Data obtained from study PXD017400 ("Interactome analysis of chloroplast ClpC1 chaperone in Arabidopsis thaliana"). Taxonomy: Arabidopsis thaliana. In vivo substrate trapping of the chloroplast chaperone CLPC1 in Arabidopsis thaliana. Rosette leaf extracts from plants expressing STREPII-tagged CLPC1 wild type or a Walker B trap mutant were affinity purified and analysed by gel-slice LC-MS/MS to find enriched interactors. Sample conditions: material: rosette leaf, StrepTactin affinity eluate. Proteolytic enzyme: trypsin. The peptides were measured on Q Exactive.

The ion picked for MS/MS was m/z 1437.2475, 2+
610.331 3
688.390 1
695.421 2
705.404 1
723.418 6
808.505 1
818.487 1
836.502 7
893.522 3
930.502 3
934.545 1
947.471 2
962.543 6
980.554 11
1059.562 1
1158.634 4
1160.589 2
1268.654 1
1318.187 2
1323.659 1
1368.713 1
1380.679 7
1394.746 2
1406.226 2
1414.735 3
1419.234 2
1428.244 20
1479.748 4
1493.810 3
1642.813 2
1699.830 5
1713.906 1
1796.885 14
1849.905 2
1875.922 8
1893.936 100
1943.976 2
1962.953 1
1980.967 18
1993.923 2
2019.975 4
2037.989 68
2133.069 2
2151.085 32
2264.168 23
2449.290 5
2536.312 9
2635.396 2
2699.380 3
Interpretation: HTVSK(cam)LIGSPPGYVGYTEGGQLTEAVR (confidence 90%)
PTMs: carbamidomethylation on K5 | Elemental formula: C127H201N35O41 | Calculated monoisotopic mass: 2872.4719 Da | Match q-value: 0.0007 | Measured neutral mass: 2872.480 Da | Residues the ladder does not order: T17-E18, G19-V26
Peak assignments: b5 610.331; a6 695.421; b6-18 705.404; b6 723.418; a7 808.505; b7-18 818.487; b7 836.502; b8 893.522; y9 930.502; y18^2 947.471; b9-18 962.543; b9 980.554; y11 1160.589; y24^2 1268.654; y25^2 1318.187; y12 1323.659; y26^2 1368.713; y13 1380.679; b13 1394.746; precursor-18^2 1428.244; y14 1479.748; b14 1493.810; y15 1642.813; y16 1699.830; b16 1713.906; y17 1796.885; y18-18 1875.922; y18 1893.936; b18 1943.976; y19-18 1962.953; y19 1980.967; y20-18 2019.975; y20 2037.989; y21-18 2133.069; y21 2151.085; y22 2264.168; y23 2449.290; y24 2536.312; y25 2635.396; b26 2699.380